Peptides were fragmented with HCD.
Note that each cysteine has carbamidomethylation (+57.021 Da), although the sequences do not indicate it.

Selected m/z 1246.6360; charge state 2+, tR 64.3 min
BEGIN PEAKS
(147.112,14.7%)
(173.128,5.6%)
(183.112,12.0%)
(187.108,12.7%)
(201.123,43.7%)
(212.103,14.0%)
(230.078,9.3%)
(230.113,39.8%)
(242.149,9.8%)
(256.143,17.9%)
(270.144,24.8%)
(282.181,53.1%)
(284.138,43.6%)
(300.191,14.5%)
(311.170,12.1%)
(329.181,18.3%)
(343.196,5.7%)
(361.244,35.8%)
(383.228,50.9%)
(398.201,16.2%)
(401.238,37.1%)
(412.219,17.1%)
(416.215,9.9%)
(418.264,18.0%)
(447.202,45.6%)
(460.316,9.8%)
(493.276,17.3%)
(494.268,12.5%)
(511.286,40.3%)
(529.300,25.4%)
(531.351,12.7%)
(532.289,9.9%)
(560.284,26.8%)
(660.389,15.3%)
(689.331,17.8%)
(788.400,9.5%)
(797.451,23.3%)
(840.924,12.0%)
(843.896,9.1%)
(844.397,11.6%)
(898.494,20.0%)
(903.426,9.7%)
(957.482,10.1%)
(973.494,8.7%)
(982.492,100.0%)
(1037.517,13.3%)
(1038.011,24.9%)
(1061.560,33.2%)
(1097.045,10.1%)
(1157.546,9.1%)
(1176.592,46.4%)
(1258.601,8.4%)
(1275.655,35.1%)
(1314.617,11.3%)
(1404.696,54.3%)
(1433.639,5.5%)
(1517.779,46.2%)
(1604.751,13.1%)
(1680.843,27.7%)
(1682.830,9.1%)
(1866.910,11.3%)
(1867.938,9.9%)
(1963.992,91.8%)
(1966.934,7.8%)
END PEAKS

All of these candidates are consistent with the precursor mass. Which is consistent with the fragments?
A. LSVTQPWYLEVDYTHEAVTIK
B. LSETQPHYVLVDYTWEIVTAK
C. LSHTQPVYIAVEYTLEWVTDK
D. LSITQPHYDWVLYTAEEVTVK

A. b and y ions matched in the spectrum: 22 for A, 6 for B, 2 for C and 2 for D.

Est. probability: 99%
Ions assigned: 147.112 y(1)+ | 361.244 y(3)+ | 460.316 y(4)+ | 531.351 y(5)+ | 660.389 y(6)+ | 797.451 y(7)+ | 898.494 y(8)+ | 1061.560 y(9)+ | 1176.592 y(10)+ | 1275.655 y(11)+ | 1404.696 y(12)+ | 1517.779 y(13)+ | 1680.843 y(14)+ | 840.924 y(14)++ | 1866.910 y(15)+ | 1963.992 y(16)+ | 982.492 y(16)++ | 1097.045 y(18)++ | 201.123 b(2)+ | 300.191 b(3)+ | 401.238 b(4)+ | 529.300 b(5)+ | 973.494 y(16)-H2O++ | 1037.517 y(17)-H2O++ | 1038.011 y(17)-NH3++ | 183.112 b(2)-H2O+ | 282.181 b(3)-H2O+ | 383.228 b(4)-H2O+ | 511.286 b(5)-H2O+ | 957.482 b(8)-H2O+ | 173.128 a(2)+ | 187.108 SV internal | 212.103 TQ-H2O internal | 230.113 TQ internal | 256.143 PW-CO internal | 284.138 PW internal | 311.170 VTQ-H2O internal | 329.181 VTQ internal | 416.215 SVTQ internal | 447.202 PWY internal | 560.284 PWYL internal | 689.331 PWYLE internal | 788.400 PWYLEV internal